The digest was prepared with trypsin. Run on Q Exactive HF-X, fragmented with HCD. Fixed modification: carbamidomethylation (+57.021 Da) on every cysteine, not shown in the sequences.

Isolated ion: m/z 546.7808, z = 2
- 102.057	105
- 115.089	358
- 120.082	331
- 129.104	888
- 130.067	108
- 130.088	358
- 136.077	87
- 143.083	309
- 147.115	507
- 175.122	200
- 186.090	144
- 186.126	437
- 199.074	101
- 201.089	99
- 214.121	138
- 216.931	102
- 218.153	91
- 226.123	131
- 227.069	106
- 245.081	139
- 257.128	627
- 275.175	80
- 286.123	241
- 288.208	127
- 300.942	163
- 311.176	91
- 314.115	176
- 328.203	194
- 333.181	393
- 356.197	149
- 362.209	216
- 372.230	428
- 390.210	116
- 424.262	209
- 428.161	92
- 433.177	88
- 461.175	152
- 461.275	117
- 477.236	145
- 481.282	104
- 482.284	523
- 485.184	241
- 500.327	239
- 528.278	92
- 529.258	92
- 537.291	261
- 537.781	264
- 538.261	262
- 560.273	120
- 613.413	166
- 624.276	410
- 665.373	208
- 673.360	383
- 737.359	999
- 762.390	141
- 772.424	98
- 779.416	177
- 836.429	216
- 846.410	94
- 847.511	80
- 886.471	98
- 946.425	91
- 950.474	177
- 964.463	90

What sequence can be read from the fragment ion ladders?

Precursor: m/z 546.7808; charge: 2+; neutral mass: 1091.547 Da.

y-ion ladder, read starting at the C-terminus, from H2O plus a proton (19.018):
y1 147.115: +128.097 = K
y2 218.153: +71.038 = A
y3 275.175: +57.022 = G
y4 362.209: +87.034 = S
y5 477.236: +115.027 = D
y6 624.276: +147.040 = M(+15.99)
y7 737.359: +113.083 = L/I
y8 836.429: +99.070 = V
y9 950.474: +114.045 = N
The whole peptide (MH+) lies 142.08 above the last y ion, matching a mass that would fit A + A

With a proton (1.007) as the starting point, the b ladder from the N-terminus reads:
b2 143.083: +142.076 = a mass that would fit A + A
b3 257.128: +114.045 = N
b4 356.197: +99.069 = V

That gives <gap 142.076>NVLM[+15.9949]DSGAK; these steps do not settle the rest. Read L as L or I.

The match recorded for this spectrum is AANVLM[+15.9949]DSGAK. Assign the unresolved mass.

Gap 142.076 -> AA (142.074)
The peptide's calculated mass is 1091.528 Da.

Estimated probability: 0.99
Labelled peaks:
a2 115.089
y1-H2O 129.104
y1-NH3 130.088
b2 143.083
y1 147.115
y2 218.153
b3 257.128
y3 275.175
a4 328.203
b4 356.197
y4 362.209
y5 477.236
precursor-NH3++ 538.261
y6-CH4SO 560.273
y6 624.276
y7-CH4SO 673.360
y7 737.359
y8 836.429
y9-CH4SO 886.471
y9 950.474